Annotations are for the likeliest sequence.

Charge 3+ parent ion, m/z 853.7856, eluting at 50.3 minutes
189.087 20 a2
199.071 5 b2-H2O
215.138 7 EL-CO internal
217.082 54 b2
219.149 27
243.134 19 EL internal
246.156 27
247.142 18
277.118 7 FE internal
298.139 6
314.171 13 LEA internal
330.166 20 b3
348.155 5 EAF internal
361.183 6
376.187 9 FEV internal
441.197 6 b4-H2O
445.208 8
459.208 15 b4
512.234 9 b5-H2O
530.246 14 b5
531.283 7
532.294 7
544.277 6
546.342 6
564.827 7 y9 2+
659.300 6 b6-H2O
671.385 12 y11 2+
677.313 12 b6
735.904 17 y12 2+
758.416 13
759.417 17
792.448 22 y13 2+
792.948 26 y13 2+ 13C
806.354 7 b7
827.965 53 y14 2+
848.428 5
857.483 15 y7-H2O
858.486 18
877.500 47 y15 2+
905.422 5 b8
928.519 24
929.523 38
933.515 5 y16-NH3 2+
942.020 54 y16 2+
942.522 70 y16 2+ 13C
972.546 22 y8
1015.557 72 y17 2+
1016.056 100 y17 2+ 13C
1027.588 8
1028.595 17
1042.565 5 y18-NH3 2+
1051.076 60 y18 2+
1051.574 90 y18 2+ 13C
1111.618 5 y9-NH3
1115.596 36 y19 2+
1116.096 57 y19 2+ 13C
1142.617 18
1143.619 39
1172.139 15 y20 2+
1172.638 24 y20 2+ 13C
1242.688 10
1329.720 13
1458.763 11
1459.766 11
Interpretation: SELEAFEVALENVRPTVEVK[Carbamidomethyl]SR, low, 60%; alternatively SELEAFEVALENVRPTVE[Carbamidomethyl]VKSR, very low, 10%
Positional isomers that this scan does not fully resolve.

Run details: Sample details: method: data-dependent acquisition. enzyme=trypsin. For these spectra the fragmentation method was HCD.